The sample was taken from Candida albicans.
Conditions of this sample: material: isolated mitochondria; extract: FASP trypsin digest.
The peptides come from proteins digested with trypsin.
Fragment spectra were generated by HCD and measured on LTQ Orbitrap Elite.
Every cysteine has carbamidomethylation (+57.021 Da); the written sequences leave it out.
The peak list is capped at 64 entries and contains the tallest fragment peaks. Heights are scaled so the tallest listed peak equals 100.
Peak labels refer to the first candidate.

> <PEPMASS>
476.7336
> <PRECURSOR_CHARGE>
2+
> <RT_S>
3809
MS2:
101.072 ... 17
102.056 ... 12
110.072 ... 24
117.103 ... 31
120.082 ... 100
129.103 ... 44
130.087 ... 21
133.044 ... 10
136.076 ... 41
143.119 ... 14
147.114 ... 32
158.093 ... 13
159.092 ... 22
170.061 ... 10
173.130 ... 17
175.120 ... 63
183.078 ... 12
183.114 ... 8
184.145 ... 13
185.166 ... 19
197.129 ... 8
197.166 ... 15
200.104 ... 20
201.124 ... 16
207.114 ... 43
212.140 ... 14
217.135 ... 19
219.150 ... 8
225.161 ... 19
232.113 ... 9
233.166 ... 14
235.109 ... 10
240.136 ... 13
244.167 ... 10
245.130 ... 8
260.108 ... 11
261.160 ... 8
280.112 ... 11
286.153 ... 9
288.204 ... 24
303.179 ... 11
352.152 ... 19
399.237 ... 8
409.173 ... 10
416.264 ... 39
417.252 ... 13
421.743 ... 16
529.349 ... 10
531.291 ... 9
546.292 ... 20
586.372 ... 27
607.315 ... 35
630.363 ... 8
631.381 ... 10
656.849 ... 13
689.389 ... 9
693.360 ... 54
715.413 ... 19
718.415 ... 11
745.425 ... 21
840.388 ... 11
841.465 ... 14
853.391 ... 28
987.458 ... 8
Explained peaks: 175.120 (y1), 288.204 (y2), 417.252 (y3), 546.292 (y4), 693.360 (y5), 853.391 (y6), 260.108 (b2), 158.093 (y1-NH3), 399.237 (y3-H2O), 232.113 (a2), 102.056 (Imm-E), 120.082 (Imm-F), 133.044 (Imm-C(cam))
Call: VCFEELR
Match confidence: secure, 99%
PTMs: only the fixed ones
Molecular formula: C41H65N11O13S
Mass error: +4.5 ppm
Intensity explained: 30%
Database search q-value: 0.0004
From protein: 2,4-dienoyl-CoA reductase [(3E)-enoyl-CoA-producing] (SPS20, Q59SL5)
Location: 143-149
Taxon: Candida albicans
Residues whose order the peaks leave open: none